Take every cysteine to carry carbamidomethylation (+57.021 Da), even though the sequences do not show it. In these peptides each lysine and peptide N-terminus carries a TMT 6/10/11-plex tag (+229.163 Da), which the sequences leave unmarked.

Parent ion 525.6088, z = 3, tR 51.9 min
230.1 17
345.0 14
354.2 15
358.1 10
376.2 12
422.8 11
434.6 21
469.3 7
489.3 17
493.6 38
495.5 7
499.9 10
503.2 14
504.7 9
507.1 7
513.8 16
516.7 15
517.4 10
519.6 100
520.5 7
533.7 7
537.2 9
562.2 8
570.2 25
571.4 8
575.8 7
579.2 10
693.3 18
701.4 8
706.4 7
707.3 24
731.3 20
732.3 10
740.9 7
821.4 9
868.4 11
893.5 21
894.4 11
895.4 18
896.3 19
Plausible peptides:
  VCIEHHTFFR: very high, 99%
Modifications: only the fixed ones; Formula: C69[13C]4H108N19[15N]O17S; Error: +1.2 ppm; Intensity explained: 46%; Bond coverage: 5 of 9; From protein: Band 4.1-like protein 1 (EPB41L1, Q9H4G0); Residues: 366-375; Measured neutral mass: 1573.805 Da
Labelled peaks: 519.6 prec-H2O³⁺ | 570.2 y4 | 707.3 y5 | 434.6 b5²⁺ | 731.3 b4 | 489.3 b2 | 354.2 y5²⁺ | 503.2 b6²⁺ | 422.8 y6²⁺ | 868.4 b5 | 732.3 b4 iso1 | 571.4 y4 iso1 | 469.3 y3

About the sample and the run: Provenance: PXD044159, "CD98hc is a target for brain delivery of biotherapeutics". Origin (species): Homo sapiens. The digestion used trypsin. MS instrument: Orbitrap Fusion | fragmentation: CID. Fragment m/z values are accurate only to about 0.5.